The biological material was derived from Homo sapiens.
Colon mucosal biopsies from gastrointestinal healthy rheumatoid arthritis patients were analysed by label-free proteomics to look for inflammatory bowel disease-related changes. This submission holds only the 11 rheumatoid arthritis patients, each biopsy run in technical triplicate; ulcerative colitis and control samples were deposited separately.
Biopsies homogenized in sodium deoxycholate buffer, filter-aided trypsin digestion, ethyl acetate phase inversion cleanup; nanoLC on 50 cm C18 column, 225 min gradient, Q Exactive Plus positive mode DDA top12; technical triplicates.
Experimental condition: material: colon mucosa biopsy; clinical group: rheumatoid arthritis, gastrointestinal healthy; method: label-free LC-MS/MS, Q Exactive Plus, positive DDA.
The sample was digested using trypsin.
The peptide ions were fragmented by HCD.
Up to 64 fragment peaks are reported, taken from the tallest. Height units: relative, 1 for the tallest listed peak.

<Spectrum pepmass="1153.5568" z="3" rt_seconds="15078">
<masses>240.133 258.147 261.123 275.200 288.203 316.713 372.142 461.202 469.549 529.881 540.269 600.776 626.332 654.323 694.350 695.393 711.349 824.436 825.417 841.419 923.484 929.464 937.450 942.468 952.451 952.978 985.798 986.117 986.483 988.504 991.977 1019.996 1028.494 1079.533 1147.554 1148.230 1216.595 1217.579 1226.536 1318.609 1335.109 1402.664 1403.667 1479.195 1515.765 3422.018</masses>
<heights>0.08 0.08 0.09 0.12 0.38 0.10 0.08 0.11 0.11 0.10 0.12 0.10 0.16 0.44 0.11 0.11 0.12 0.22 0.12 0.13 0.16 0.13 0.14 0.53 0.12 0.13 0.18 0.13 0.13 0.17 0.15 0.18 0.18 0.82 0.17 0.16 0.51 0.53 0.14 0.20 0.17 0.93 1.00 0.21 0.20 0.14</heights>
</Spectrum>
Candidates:
- YPIEHGIITNWDDMEKIWHHTFYNELR isolated at M+1: fairly confident
Mods: none | Chemical formula: C160H225N41O44S | Calculated monoisotopic mass: 3456.6350 Da | Share of listed intensity explained: 67% | Bonds covered: 12 of 26 | Residues whose order the peaks leave open: Y1-P2, I3-I8, N10-D13, M14-K16, Y23-E25, L26-R27
Interpreted peaks: int(EK-H2O) 240.133 | int(EK) 258.147 | b2 261.123 | y2 288.203 | int(WHH) 461.202 | y8^2+ 540.269 | b11-NH3^2+ 654.323 | y5 694.350 | b12-H2O^2+ 711.349 | y6 841.419 | b8 923.484 | y7 942.468 | y14^2+ 952.451 | b17-NH3^2+ 1019.996 | b17^2+ 1028.494 | y8 1079.533 | parent-NH3^3+ 1147.554 | y9 1216.595 | y18^2+ 1217.579 | y10 1402.664 | y10 isotope 1403.667 | y11 1515.765